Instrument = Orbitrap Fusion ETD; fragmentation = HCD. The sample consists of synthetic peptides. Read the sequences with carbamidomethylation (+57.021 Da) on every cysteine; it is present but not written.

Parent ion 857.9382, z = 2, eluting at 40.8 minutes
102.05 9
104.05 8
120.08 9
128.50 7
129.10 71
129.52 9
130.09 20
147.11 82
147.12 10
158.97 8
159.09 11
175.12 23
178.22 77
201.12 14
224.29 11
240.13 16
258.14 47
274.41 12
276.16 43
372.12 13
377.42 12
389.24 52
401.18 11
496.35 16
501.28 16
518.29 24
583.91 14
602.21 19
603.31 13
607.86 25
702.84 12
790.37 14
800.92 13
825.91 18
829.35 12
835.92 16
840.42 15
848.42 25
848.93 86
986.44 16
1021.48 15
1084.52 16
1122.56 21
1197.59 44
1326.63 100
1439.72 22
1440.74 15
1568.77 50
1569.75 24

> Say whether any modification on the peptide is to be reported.
Yes: cyclisation to pyroglutamate on the N-terminus.

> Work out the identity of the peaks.
147.11 (y1), 276.16 (y2), 389.24 (y3), 518.29 (y4), 607.86 (y10++), 372.12 (b3), 602.21 (b5), 1084.52 (b9), 1197.59 (b10), 1326.63 (b11), 1439.72 (b12), 1568.77 (b13), 129.10 (y1-H2O), 130.09 (y1-NH3), 258.14 (y2-H2O), 848.93 (p-H2O++), 102.05 (Imm-E), 104.05 (Imm-M), 1440.74 (b12 M+1), 1569.75 (b13 M+1)

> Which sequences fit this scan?
(-17.03)-QEMETQVRVLELEK (0.99)